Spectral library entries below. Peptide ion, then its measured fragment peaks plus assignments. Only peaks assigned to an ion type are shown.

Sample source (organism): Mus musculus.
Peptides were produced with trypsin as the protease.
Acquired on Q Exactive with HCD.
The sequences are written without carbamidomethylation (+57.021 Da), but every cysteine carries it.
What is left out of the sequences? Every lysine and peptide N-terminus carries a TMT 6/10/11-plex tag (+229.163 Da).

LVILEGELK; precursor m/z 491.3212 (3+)
983.5954 : 0.027 "b7+"
854.5527 : 0.080 "b6+"
804.4643 : 0.051 "y5+"
797.5319 : 0.084 "b5+"
786.4527 : 0.048 "y5-H2O+"
675.4222 : 0.199 "y4+"
668.4896 : 0.264 "b4+"
657.4106 : 0.025 "y4-H2O+"
640.4944 : 0.018 "a4+"
618.4022 : 0.062 "y3+"
600.3900 : 0.026 "y3-H2O+"
555.4059 : 0.802 "b3+"
527.4107 : 0.064 "a3+"
489.3591 : 0.453 "y2+"
442.3219 : 0.688 "b2+"
414.3262 : 0.075 "a2+"
376.2751 : 1.000 "y1+"
359.2486 : 0.022 "y1-NH3+"
343.2538 : 0.324 "b1+"
315.2591 : 0.087 "a1+"
300.1549 : 0.019 "internal LEG"
245.1824 : 0.026 "y2++"
243.1334 : 0.063 "internal LE"
230.1698 : 0.395 "cleaved tag"
215.1386 : 0.050 "internal LE-CO"
187.0711 : 0.116 "internal EG"
169.0605 : 0.059 "internal EG-H2O"
159.0762 : 0.074 "internal EG-CO"
102.0552 : 0.353 "imm E"
Estimated confidence: 99%

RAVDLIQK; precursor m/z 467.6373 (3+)
1025.6259 : 0.019 "b7+"
897.5751 : 0.032 "b6+"
869.5777 : 0.032 "a6+"
784.4865 : 0.087 "b5+"
767.4605 : 0.072 "b5-NH3+"
730.5009 : 0.120 "y4+"
671.4025 : 0.193 "b4+"
654.3762 : 0.230 "b4-NH3+"
617.4176 : 0.072 "y3+"
556.3755 : 0.015 "b3+"
539.3497 : 0.040 "b3-NH3+"
513.3157 : 0.026 "b7++"
504.3336 : 0.349 "y2+"
487.3067 : 0.138 "y2-NH3+"
486.3256 : 0.030 "y2-H2O+"
449.2894 : 0.042 "b6++"
440.2813 : 0.048 "b2-NH3+"
392.7467 : 0.140 "b5++"
386.2701 : 0.014 "b1+"
376.2752 : 0.262 "y1+"
336.2049 : 1.000 "b4++"
278.6911 : 0.028 "b3++"
244.1569 : 0.047 "y2-NH3++"
230.1698 : 0.275 "cleaved tag"
229.1574 : 0.042 "b2++"
193.6392 : 0.060 "b1++"
101.0712 : 0.037 "imm Q"
Estimated confidence: 99%

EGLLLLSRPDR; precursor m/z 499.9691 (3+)
1122.6580 : 0.027 "y10-NH3+"
952.5557 : 0.058 "y8-NH3+"
868.5690 : 0.026 "b6+"
839.4722 : 0.150 "y7-NH3+"
838.4901 : 0.028 "y7-H2O+"
755.4854 : 0.248 "b5+"
727.4883 : 0.026 "a5+"
726.3873 : 0.253 "y6-NH3+"
725.4020 : 0.042 "y6-H2O+"
662.3942 : 0.189 "b10++"
642.4012 : 0.660 "b4+"
614.4058 : 0.066 "a4+"
613.3040 : 0.304 "y5-NH3+"
612.3197 : 0.048 "y5-H2O+"
570.3474 : 0.210 "y10++"
556.3548 : 0.047 "b8++"
529.3174 : 0.738 "b3+"
526.2726 : 0.035 "y4-NH3+"
493.9654 : 0.059 "precursor-H2O+++"
456.2183 : 0.058 "internal SRPD"
428.7537 : 0.033 "y7++"
416.2333 : 0.244 "b2+"
387.1980 : 0.272 "y3+"
372.2104 : 0.041 "y6++"
370.1712 : 0.108 "y3-NH3+"
369.1871 : 0.063 "y3-H2O+"
359.2122 : 0.090 "b1+"
331.2171 : 0.060 "a1+"
315.6695 : 0.039 "y5++"
284.1964 : 0.070 "internal GLL"
273.1185 : 0.041 "y2-NH3+"
244.1401 : 0.026 "internal SR"
230.1698 : 0.293 "cleaved tag"
227.1750 : 0.065 "internal LL"
213.0863 : 0.049 "internal PD"
201.1231 : 0.031 "internal LS"
199.1802 : 0.108 "internal LL-CO"
175.1187 : 1.000 "y1+"
171.1123 : 0.035 "internal GL"
158.0920 : 0.067 "y1-NH3+"
157.1081 : 0.037 "y1-H2O+"
143.1177 : 0.042 "internal GL-CO"
112.0870 : 0.190 "imm R-NH3"
102.0552 : 0.069 "imm E"
Estimated confidence: 99%

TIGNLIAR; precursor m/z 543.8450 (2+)
912.5630 : 0.048 "b7+"
841.5334 : 0.148 "b6+"
756.4725 : 0.167 "y7+"
728.4496 : 0.509 "b5+"
700.4551 : 0.191 "a5+"
643.3877 : 0.144 "y6+"
615.3655 : 0.695 "b4+"
587.3700 : 0.067 "a4+"
569.3402 : 0.046 "y5-NH3+"
534.8392 : 0.037 "precursor-H2O++"
501.3226 : 0.084 "b3+"
473.3279 : 0.281 "a3+"
472.3235 : 0.054 "y4+"
444.3005 : 0.094 "b2+"
416.3058 : 0.037 "a2+"
398.2399 : 0.062 "internal IGNL"
359.2395 : 0.033 "y3+"
342.2139 : 0.049 "y3-NH3+"
331.2175 : 0.219 "b1+"
303.2229 : 0.094 "a1+"
285.1554 : 0.127 "internal IGN"
246.1559 : 0.090 "y2+"
230.1700 : 1.000 "cleaved tag"
229.1292 : 0.139 "y2-NH3+"
175.1188 : 0.854 "y1+"
158.0922 : 0.195 "y1-NH3+"
157.1084 : 0.042 "y1-H2O+"
112.0871 : 0.104 "imm R-NH3"
Estimated confidence: 99%

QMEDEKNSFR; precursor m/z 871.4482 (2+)
1384.6713 : 0.271 "y9+"
1367.6458 : 0.064 "y9-NH3+"
1333.6813 : 0.056 "b7+"
1253.6329 : 0.119 "y8+"
1124.5880 : 0.128 "y7+"
1107.5618 : 0.053 "y7-NH3+"
1009.5621 : 0.585 "y6+"
992.5328 : 0.151 "y6-NH3+"
991.5504 : 0.061 "y6-H2O+"
880.5176 : 0.184 "y5+"
862.9361 : 0.774 "precursor-NH3++"
862.4520 : 0.158 "precursor-H2O++"
862.3796 : 0.066 "b5+"
784.3869 : 0.074 "b9++"
733.3375 : 0.560 "b4+"
710.8608 : 0.084 "b8++"
692.8403 : 0.054 "y9++"
667.3441 : 0.072 "b7++"
618.3109 : 0.163 "b3+"
590.3174 : 0.066 "a3+"
562.7966 : 0.091 "y7++"
523.2626 : 0.059 "y4+"
506.2368 : 0.074 "y4-NH3+"
505.2840 : 0.236 "y6++"
489.2693 : 0.112 "b2+"
461.2752 : 0.060 "a2+"
440.7635 : 0.066 "y5++"
409.2191 : 0.115 "y3+"
358.2286 : 0.551 "b1+"
330.2333 : 0.232 "a1+"
322.1873 : 0.066 "y2+"
230.1701 : 1.000 "cleaved tag"
175.1189 : 0.479 "y1+"
158.0923 : 0.055 "y1-NH3+"
112.0871 : 0.096 "imm R-NH3"
Estimated confidence: 99%